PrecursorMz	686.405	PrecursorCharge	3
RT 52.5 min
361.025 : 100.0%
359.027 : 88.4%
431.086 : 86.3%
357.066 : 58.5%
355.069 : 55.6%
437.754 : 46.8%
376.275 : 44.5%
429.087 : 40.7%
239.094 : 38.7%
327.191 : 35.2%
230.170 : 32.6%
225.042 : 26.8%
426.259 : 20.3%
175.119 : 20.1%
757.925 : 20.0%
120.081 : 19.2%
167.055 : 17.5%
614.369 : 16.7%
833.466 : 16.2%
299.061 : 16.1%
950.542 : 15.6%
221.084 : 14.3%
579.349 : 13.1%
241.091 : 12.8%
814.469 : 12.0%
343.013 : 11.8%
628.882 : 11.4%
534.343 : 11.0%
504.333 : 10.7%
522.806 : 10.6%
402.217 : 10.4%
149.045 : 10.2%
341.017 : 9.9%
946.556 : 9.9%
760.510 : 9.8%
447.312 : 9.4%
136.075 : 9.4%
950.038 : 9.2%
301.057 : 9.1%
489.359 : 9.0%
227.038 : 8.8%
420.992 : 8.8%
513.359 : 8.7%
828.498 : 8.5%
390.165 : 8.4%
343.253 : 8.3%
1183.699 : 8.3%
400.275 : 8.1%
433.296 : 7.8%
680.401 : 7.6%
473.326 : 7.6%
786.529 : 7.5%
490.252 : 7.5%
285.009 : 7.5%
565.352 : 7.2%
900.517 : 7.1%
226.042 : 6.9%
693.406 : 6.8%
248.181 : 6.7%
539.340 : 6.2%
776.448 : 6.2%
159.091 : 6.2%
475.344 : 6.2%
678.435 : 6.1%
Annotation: 175.119 y1 +R, 900.517 y8, 1183.699 y11 +LGI, 828.498 y13 2+ +K[+229.1629]D, 402.217 b2 +[+229.1629]-GD, 437.754 b4 2+ +K[+229.1629]D, 522.806 b6 2+ +LG, 579.349 b7 2+ +I, 628.882 b8 2+ +V, 693.406 b9 2+ +E, 757.925 b10 2+ +E, 814.469 b11 2+ +I, 680.401 precursor-H2O 3+, 230.170 tag ion
Likeliest peptide: [+229.1629]-GDK[+229.1629]DLGIVEEIIAAR
Match confidence: almost certain, 99%
Monoisotopic mass: 2056.1934 Da
Bonds covered: 9 of 14
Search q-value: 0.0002
Protein match: Tryptophan synthase beta chain (trpB, A0ABX6NHZ3)
Location: 384-398
Protein's organism: Oceanidesulfovibrio marinus

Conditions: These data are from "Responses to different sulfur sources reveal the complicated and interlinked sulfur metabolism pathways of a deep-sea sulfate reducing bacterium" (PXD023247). Sample: Oceanidesulfovibrio marinus. The sample: run type: fraction series; strain: CS1; material: cells. The digestion used trypsin. Spectra from Q Exactive Plus, fragmentation method HCD.